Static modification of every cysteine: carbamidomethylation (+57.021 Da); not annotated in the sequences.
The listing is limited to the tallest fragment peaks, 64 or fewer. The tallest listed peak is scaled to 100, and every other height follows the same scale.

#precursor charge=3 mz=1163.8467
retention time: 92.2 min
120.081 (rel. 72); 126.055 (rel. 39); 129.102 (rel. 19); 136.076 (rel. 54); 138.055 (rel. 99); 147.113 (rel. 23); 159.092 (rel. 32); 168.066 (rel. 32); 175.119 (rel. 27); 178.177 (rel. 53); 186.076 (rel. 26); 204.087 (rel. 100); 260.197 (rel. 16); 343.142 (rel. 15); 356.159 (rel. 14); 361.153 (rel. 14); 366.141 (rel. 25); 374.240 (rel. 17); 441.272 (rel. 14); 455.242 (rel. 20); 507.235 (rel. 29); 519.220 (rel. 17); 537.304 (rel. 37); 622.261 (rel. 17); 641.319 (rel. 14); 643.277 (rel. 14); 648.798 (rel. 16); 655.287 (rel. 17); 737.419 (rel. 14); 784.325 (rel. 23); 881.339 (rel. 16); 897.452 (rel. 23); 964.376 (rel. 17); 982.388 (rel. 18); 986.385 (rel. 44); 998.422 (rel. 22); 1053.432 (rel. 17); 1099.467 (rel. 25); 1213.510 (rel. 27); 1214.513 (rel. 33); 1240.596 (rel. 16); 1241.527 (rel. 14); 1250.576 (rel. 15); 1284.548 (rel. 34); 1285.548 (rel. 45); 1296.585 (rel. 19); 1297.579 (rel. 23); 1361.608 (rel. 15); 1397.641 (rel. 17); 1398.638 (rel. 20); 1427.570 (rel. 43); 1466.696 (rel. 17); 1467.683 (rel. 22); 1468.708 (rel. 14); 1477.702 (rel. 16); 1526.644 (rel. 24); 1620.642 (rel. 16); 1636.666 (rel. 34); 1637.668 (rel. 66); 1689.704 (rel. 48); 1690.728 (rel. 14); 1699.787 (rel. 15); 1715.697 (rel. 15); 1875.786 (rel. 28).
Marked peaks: no ion series assigned
Proposed peptides: no peptide assigned

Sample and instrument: The sample: organism: Mus musculus; material: brain; treatment: sialidase. Protein cleavage by trypsin. Instrument: Orbitrap Fusion Lumos (fragmentation by HCD).